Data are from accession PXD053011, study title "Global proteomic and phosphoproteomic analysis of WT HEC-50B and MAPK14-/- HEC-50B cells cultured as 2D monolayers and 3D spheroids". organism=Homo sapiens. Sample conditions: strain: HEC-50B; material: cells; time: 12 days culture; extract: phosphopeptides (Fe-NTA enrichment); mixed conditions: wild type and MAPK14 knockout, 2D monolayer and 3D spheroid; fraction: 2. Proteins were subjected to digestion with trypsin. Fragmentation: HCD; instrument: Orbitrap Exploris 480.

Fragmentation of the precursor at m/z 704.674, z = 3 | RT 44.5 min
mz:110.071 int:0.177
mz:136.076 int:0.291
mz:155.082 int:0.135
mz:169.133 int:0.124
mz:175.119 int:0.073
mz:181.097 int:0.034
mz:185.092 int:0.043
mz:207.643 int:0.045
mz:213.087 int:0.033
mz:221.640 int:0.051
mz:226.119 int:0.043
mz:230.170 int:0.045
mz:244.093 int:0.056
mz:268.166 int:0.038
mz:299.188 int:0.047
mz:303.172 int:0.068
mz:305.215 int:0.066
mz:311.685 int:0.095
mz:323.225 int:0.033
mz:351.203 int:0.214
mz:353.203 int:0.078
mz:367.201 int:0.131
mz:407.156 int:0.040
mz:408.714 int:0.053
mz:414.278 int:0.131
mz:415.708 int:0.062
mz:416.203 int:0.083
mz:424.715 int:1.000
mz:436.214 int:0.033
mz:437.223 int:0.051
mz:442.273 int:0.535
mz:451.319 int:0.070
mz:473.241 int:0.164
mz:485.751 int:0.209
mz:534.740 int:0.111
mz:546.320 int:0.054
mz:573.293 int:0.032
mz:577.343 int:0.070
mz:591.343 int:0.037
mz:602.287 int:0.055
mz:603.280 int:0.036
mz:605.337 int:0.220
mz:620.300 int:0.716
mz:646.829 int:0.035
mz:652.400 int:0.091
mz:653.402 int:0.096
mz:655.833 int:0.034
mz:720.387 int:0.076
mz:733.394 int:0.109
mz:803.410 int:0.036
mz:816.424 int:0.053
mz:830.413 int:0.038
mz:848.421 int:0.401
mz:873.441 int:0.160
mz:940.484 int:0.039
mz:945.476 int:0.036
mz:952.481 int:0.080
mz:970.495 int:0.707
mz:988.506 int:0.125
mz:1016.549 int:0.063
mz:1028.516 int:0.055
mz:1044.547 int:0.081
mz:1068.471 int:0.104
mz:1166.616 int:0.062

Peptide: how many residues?
16 residues in total.

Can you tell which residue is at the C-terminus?
Arginine (R).

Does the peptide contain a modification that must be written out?
Yes. What should be reported: a TMTpro tag on the N-terminus and phosphorylation on T10.

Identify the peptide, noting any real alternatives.
[+304.2071]-HYQDPVPGIT[+79.9663]PSSSSR
Chance of being right: 0.99

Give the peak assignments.
imm. H 110.071; imm. Y 136.076; PG internal 155.082; y1 175.119; PS internal 185.092; DP internal 213.087; b1++ 221.640; QD internal 244.093; PGI internal 268.166; b2++ 303.172; intact tag 305.215; PVPG internal 351.203; b3++ 367.201; YQD internal 407.156; y8-H3PO4++ 408.714; a1 414.278; b4-H2O++ 415.708; b4-NH3++ 416.203; b4++ 424.715; y4 436.214; y9-H3PO4++ 437.223; b1 442.273; b5++ 473.241; y10-H3PO4++ 485.751; y10++ 534.740; a2 577.343; y6-H2O 602.287; b2 605.337; y6 620.300; b3 733.394; y8-H3PO4 816.424; b4-H2O 830.413; b4 848.421; y9-H3PO4 873.441; b5 945.476; y10-H3PO4 970.495; a6 1016.549; b6 1044.547; y10 1068.471; y12-H3PO4 1166.616

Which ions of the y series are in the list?
y1, y4, y6 and y10.

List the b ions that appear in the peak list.
b1, b2, b3, b4, b5 and b6.